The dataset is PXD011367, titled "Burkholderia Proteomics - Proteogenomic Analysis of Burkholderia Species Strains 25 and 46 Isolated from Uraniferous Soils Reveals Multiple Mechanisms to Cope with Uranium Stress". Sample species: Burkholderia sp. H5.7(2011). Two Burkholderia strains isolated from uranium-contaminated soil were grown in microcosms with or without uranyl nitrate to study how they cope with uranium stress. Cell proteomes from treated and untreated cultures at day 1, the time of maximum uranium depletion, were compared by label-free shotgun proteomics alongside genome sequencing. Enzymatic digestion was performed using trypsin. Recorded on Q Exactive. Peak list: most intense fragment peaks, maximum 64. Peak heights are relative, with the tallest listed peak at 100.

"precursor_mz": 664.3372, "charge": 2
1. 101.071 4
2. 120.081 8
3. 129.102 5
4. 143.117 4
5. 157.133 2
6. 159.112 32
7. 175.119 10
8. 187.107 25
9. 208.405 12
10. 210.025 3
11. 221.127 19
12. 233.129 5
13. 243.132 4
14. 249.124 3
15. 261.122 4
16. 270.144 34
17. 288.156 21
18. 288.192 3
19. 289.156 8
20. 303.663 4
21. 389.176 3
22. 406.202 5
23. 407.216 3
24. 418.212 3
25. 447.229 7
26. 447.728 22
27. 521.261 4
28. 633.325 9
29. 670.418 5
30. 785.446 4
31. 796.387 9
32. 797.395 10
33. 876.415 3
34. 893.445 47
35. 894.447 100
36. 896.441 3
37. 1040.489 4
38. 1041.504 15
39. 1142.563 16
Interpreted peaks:
101.071  imm. Q
120.081  imm. F
159.112  a2
175.119  y1
187.107  b2
221.127  int. TF-28
233.129  int. PY-28
249.124  int. TF
261.122  int. PY
270.144  b3-18
288.156  b3
389.176  y4-17
406.202  y4
447.229  y8^2
633.325  y6
796.387  y7
876.415  y8-17
893.445  y8
Candidate: SVTFPYQVSSGR 99%
Modifications: none | Elemental formula: C59H90N16O19 | Calculated mass: 1326.6568 Da | Error: +2.3 ppm | Intensity explained: 52% | Bond coverage: 7 of 11 | Source protein: Glycosyl hydrolase family 92 domain-containing protein (WJ68_25170, A0ABD4DVY4) | Precursor neutral mass: 1326.660 Da